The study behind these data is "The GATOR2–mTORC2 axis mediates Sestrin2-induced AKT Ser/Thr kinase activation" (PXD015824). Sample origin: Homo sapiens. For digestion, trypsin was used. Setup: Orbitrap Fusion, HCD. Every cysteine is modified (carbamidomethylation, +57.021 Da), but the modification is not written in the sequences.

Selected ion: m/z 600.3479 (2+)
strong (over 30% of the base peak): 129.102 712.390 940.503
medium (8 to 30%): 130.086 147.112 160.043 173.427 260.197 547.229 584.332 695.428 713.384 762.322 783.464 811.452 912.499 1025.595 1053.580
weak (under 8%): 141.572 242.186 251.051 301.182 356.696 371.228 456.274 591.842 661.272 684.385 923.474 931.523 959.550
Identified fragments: 147.11 y1 | 260.20 y2 | 456.27 b3 | 584.33 b4 | 712.39 b5 | 356.70 b5++ | 811.45 b6 | 940.50 b7 | 1053.58 b8 | 129.10 y1-H2O | 130.09 y1-NH3 | 242.19 y2-H2O | 371.23 y3-H2O | 912.50 y7-H2O | 1025.60 y8-H2O | 923.47 b7-NH3 | 783.46 a6 | 591.84 p-NH3++
Ranked matches: {"RLWQQVELK": "99%"}
Modifications: none; Theoretical neutral mass: 1198.6822 Da; Mass error: -0.8 ppm; Measured neutral mass: 1198.681 Da